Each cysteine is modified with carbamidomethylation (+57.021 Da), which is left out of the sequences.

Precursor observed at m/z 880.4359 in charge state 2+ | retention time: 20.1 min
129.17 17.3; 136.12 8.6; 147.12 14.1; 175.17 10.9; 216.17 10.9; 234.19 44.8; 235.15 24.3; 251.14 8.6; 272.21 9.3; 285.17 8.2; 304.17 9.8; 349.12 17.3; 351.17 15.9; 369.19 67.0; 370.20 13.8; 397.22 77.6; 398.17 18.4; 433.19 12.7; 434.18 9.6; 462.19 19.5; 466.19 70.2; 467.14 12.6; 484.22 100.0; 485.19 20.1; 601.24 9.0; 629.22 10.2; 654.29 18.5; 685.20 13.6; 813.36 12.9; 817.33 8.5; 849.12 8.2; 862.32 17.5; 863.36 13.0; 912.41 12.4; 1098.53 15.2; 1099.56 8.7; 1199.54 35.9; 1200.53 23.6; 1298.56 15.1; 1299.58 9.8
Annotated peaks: y1 +R = 175.17, y2 +E = 304.17, y3 +E = 433.19, y5 +HD = 685.20, y6 +K = 813.36, y7 +V = 912.41, y9 +SV = 1098.53, y10 +T = 1199.54, y11 +V = 1298.56, b3 +M[Oxidation]SN = 349.12, b4 +L = 462.19, y9 iso1 = 1099.56, y10 iso1 = 1200.53, y11 iso1 = 1299.58
Top candidate: M[Oxidation]SNLVTSVVKHDEER 99%
PTMs: oxidation on M1; Theoretical neutral mass: 1758.8570 Da; Bonds covered: 10 of 14; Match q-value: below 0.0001; From protein: Ribosome-binding factor A (rbfA, P0A7G4); Measured neutral mass: 1758.857 Da; Order not shown by the fragments: M1-N3, S7-V8, H11-D12

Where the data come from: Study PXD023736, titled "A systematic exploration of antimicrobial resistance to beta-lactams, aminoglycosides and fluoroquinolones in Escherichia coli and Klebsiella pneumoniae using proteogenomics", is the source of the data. Sample origin: Escherichia coli. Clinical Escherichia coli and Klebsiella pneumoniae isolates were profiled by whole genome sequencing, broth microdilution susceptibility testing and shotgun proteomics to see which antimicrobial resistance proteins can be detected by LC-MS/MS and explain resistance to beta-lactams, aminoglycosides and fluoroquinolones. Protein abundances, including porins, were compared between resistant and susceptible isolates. Recorded for this sample: material: cell pellet; medium: Mueller-Hinton II broth; time: overnight culture. The proteins were cleaved with trypsin. Acquisition details: instrument Orbitrap Fusion Lumos, fragmentation HCD. Fragments were measured at unit resolution, so match them within 0.5 m/z.